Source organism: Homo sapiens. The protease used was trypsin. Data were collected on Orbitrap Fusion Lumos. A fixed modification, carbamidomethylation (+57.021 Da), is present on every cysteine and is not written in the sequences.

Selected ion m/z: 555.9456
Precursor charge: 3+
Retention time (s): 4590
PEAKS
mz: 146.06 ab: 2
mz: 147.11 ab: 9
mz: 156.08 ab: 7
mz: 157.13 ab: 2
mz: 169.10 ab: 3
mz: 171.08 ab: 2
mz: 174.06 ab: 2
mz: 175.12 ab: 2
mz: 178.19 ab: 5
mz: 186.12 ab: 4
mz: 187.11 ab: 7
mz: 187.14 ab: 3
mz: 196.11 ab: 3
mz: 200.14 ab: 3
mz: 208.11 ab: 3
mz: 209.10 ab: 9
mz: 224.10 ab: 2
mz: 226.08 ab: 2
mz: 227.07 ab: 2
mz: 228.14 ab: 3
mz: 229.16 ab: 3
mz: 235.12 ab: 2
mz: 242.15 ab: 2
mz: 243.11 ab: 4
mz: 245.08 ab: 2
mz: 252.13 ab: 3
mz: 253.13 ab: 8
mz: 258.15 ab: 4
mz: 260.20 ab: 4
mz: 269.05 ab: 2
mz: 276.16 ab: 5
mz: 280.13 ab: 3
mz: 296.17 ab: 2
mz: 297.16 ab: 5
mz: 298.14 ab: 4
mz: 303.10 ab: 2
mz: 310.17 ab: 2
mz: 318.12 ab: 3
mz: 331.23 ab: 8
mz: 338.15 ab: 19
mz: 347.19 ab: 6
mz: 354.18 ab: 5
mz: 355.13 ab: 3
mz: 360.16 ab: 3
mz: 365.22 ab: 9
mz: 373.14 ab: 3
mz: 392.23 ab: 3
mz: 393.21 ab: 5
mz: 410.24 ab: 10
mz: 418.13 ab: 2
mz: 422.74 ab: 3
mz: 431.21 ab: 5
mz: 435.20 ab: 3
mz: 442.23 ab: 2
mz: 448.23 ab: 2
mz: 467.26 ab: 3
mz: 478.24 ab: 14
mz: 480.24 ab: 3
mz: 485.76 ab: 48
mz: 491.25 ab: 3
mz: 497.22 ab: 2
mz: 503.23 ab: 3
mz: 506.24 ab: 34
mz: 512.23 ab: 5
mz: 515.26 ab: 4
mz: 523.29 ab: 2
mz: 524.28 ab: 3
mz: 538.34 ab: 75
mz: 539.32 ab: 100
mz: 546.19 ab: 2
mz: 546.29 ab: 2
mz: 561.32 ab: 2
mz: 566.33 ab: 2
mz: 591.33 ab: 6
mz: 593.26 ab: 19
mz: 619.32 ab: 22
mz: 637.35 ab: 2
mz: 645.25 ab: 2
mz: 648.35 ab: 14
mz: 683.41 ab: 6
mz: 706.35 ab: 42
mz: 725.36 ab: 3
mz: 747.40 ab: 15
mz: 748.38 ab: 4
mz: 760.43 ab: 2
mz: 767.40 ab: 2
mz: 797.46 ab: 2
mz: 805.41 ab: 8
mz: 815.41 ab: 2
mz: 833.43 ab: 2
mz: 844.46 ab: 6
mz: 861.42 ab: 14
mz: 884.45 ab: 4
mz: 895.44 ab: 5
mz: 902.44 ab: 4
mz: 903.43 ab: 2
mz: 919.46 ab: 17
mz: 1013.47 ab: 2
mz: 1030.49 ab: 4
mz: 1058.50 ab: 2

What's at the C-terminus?
Lysine, written K.

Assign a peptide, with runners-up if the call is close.
AHEPAIQNVLDMAEK 0.99

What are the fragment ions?
y1 147.11 | b2 209.10 | y2-H2O 258.15 | y2 276.16 | int(EPA-H2O) 280.13 | int(EPA) 298.14 | b6++ 310.17 | int(DMA) 318.12 | b3 338.15 | y3 347.19 | int(LDM) 360.16 | int(PAIQ) 410.24 | b8++ 431.21 | b4 435.20 | int(NVLD) 442.23 | y4 478.24 | b5 506.24 | y9-H2O++ 515.26 | a6 591.33 | y5 593.26 | b6 619.32 | y6 706.35 | y7 805.41 | a8 833.43 | b8 861.42 | y8-NH3 902.44 | y8 919.46 | y9-NH3 1030.49

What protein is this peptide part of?
Spectrin alpha chain, erythrocytic 1 (SPTA1, P02549), residues 1764 to 1778.

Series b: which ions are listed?
b2, b3, b4, b5, b6 and b8.

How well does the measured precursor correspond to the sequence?
The calculated m/z comes out at 555.9470, for an error of -2.5 ppm.